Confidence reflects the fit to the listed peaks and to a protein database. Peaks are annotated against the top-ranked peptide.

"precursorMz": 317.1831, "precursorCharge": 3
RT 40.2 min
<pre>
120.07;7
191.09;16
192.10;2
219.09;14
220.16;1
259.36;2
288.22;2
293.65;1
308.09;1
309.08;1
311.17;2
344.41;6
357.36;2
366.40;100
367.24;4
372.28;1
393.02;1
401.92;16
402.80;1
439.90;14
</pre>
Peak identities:
mz,ion
366.40,y6²⁺
439.90,y7²⁺
219.09,b2
357.36,y6-H2O²⁺
191.09,a2
120.07,imm. F
Top candidate: AFVDKLEK
Probability correct: 98%
Also possible: none found
Modifications: none
Elemental formula: C44H72N10O13
Calculated mass: 948.5280 Da
Intensity explained: 78%
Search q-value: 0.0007
Measured neutral mass: 948.527 Da
Order not shown by the fragments: V3-K8

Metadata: Sample: Magallana gigas. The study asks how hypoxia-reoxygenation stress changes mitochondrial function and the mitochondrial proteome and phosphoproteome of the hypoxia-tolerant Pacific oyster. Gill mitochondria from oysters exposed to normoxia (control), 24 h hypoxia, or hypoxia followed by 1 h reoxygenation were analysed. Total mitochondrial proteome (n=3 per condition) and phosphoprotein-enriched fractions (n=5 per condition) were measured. Recorded for this sample: material: gill mitochondria; extract: phosphoprotein-enriched mitochondrial proteins. Digestion of the proteins employed trypsin. Fragmented by CID. Fragment masses are of low resolution, good to about 0.5 m/z.